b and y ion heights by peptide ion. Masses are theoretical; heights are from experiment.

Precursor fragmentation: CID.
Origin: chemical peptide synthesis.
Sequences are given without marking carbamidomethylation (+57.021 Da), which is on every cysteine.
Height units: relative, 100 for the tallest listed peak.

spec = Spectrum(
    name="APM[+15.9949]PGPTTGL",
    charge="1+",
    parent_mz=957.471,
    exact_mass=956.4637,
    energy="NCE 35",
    MZ=[470.207, 488.271, 545.293, 642.346, 668.307, 769.355, 789.381, 826.376, 886.434],
    rel=[3, 8, 4, 100, 2, 5, 14, 3, 4],
    label=["b5", "y5", "y6", "y7", "b7", "b8", "y8", "b9", "y9"]
)

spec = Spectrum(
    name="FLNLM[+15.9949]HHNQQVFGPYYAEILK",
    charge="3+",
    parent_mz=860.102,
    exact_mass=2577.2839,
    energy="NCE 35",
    MZ=[260.197, 261.160, 373.281, 375.203, 450.247, 455.224, 488.287, 498.774, 502.324, 512.245, 527.284, 573.361, 576.274, 600.819, 635.322, 640.304, 650.353, 689.838, 714.382, 736.424, 763.372, 772.381, 778.411, 791.883, 835.433, 840.409, 899.487, 903.962, 909.440, 921.941, 972.492, 996.540, 1003.473, 1023.483, 1038.991, 1046.010, 1053.562, 1102.552, 1103.512, 1151.542, 1159.573, 1200.630, 1216.596, 1279.600, 1299.698, 1378.668, 1427.757, 1525.737, 1555.816, 1582.758],
    rel=[2, 1, 7, 4, 2, 3, 3, 8, 4, 8, 2, 5, 13, 9, 5, 56, 5, 100, 9, 9, 49, 9, 9, 50, 8, 10, 6, 7, 7, 7, 15, 32, 8, 11, 6, 10, 58, 14, 34, 16, 23, 76, 13, 2, 21, 6, 5, 2, 3, 1],
    label=["y2", "b2", "y3", "b3", "y7++", "b7++", "b4", "y8++", "y4", "b8++", "y9++", "y5", "b9++", "y10++", "b5", "b10++", "y11++", "b11++", "y12++", "y6", "b12++", "b6", "y13++", "b13++", "y14++", "b14++", "y7", "y15++", "b7", "b15++", "y16++", "y8", "b16++", "b8", "b17++", "y17++", "y9", "y18++", "b18++", "b9", "y19++", "y10", "b20++", "b10", "y11", "b11", "y12", "b12", "y13", "b13"]
)

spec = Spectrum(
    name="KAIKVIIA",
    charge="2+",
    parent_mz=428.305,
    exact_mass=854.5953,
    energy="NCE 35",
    MZ=[200.139, 203.139, 313.223, 316.223, 327.239, 328.739, 383.781, 415.292, 441.318, 540.387, 543.386, 653.471, 656.471, 727.508, 766.555],
    rel=[10, 41, 69, 6, 20, 2, 100, 4, 10, 33, 14, 94, 43, 100, 12],
    label=["b2", "y2", "b3", "y3", "b6++", "y6++", "b7++", "y4", "b4", "b5", "y5", "b6", "y6", "y7", "b7"]
)

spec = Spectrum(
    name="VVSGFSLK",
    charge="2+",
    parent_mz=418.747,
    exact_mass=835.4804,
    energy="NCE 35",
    MZ=[199.144, 286.176, 551.319, 638.351, 737.419],
    rel=[30, 2, 3, 100, 2],
    label=["b2", "b3", "y5", "y6", "y7"]
)

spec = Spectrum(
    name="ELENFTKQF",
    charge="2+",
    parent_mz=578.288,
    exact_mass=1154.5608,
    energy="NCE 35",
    MZ=[166.086, 243.134, 262.147, 294.145, 372.177, 392.703, 422.240, 431.719, 457.224, 486.219, 495.748, 513.766, 523.287, 633.288, 670.356, 734.336, 784.399, 862.430, 913.441, 990.489],
    rel=[21, 14, 3, 82, 10, 6, 88, 31, 17, 56, 82, 4, 100, 38, 36, 31, 47, 97, 36, 85],
    label=["y1", "b2", "y4++", "y2", "b3", "y6++", "y3", "b7++", "y7++", "b4", "b8++", "y8++", "y4", "b5", "y5", "b6", "y6", "b7", "y7", "b8"]
)

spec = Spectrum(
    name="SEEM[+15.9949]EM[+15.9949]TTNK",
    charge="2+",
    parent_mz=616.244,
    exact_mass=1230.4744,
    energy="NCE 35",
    MZ=[217.082, 261.156, 346.124, 362.203, 443.686, 463.251, 493.160, 508.207, 572.728, 610.286, 622.202, 739.329, 769.238, 870.286, 886.365, 971.333, 1015.407, 1085.376],
    rel=[18, 15, 11, 20, 4, 38, 13, 100, 13, 24, 4, 36, 22, 15, 40, 15, 53, 20],
    label=["b2", "y2", "b3", "y3", "y7++", "y4", "b4", "y8++", "y9++", "y5", "b5", "y6", "b6", "b7", "y7", "b8", "y8", "b9"]
)

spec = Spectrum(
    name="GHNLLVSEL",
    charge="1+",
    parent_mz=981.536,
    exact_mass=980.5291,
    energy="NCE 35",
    MZ=[309.131, 422.215, 447.245, 535.299, 634.367, 673.413, 721.399, 787.456, 850.442],
    rel=[3, 10, 1, 37, 100, 2, 28, 4, 80],
    label=["b3", "b4", "y4", "b5", "b6", "y6", "b7", "y7", "b8"]
)

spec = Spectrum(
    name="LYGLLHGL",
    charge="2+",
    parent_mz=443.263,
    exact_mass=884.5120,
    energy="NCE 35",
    MZ=[277.155, 326.182, 334.176, 377.716, 386.721, 552.350, 609.372, 697.403, 754.425, 772.435],
    rel=[29, 4, 6, 2, 3, 3, 100, 1, 1, 8],
    label=["b2", "y3", "b3", "b7++", "y7++", "y5", "y6", "b6", "b7", "y7"]
)

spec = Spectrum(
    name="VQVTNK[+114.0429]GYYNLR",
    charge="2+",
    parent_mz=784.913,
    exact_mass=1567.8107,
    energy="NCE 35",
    MZ=[228.134, 288.203, 327.203, 392.719, 402.246, 428.250, 514.270, 542.293, 565.309, 571.291, 584.293, 621.815, 671.349, 697.857, 728.373, 735.378, 841.453, 1004.516, 1027.532, 1141.575, 1167.579, 1242.623, 1281.622, 1341.691, 1394.706],
    rel=[11, 8, 15, 1, 22, 6, 5, 5, 57, 11, 1, 17, 87, 2, 100, 9, 7, 19, 35, 36, 12, 65, 5, 41, 8],
    label=["b2", "y2", "b3", "b6++", "y3", "b4", "y7++", "b5", "y4", "y8++", "b9++", "y9++", "y10++", "b11++", "y5", "y11++", "b7", "b8", "y7", "y8", "b9", "y9", "b10", "y10", "b11"]
)

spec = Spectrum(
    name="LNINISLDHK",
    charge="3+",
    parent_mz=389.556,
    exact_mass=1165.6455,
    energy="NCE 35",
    MZ=[147.113, 200.103, 228.134, 256.645, 284.172, 300.161, 341.218, 356.703, 399.199, 413.725, 455.261, 470.267, 510.777, 512.283, 527.288, 568.345, 599.315, 712.399, 826.442],
    rel=[3, 4, 19, 4, 3, 6, 4, 4, 3, 12, 5, 100, 3, 10, 87, 6, 9, 3, 1],
    label=["y1", "y3++", "b2", "y4++", "y2", "y5++", "b3", "y6++", "y3", "y7++", "b4", "y8++", "b9++", "y4", "y9++", "b5", "y5", "y6", "y7"]
)

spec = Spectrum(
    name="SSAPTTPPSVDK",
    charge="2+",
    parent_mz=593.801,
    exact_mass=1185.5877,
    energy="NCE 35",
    MZ=[246.108, 262.140, 343.161, 444.209, 471.251, 506.769, 545.293, 550.285, 642.346, 743.393, 844.441, 925.463, 941.494, 1012.531, 1040.490],
    rel=[2, 2, 1, 3, 100, 32, 12, 1, 29, 5, 3, 3, 19, 2, 2],
    label=["b3", "y2", "b4", "b5", "y9++", "y10++", "y5", "y11++", "y6", "y7", "y8", "b10", "y9", "y10", "b11"]
)

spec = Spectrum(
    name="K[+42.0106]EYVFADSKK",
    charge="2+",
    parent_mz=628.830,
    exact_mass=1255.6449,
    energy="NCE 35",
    MZ=[275.208, 300.155, 362.240, 463.219, 477.267, 479.256, 548.304, 562.287, 695.372, 709.356, 780.393, 794.441, 895.420, 957.504, 982.452, 1086.547, 1110.547],
    rel=[1, 25, 19, 39, 10, 1, 17, 14, 57, 7, 5, 38, 15, 100, 3, 8, 5],
    label=["y2", "b2", "y3", "b3", "y4", "y8++", "y5", "b4", "y6", "b5", "b6", "y7", "b7", "y8", "b8", "y9", "b9"]
)

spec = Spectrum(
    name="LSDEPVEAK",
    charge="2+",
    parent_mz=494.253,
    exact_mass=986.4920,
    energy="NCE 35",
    MZ=[201.123, 218.150, 316.150, 347.193, 394.195, 437.711, 445.193, 446.261, 543.314, 641.314, 672.356, 770.357, 787.383, 841.394, 874.415],
    rel=[23, 9, 6, 4, 5, 3, 22, 5, 46, 4, 15, 11, 100, 4, 30],
    label=["b2", "y2", "b3", "y3", "y7++", "y8++", "b4", "y4", "y5", "b6", "y6", "b7", "y7", "b8", "y8"]
)

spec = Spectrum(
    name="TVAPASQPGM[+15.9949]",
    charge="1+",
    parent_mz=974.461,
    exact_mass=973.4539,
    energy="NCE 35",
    MZ=[320.127, 440.250, 448.186, 535.218, 655.341, 703.308, 752.394, 774.345, 809.415],
    rel=[11, 3, 1, 10, 67, 100, 3, 41, 7],
    label=["y3", "b5", "y4", "y5", "b7", "y7", "b8", "y8", "b9"]
)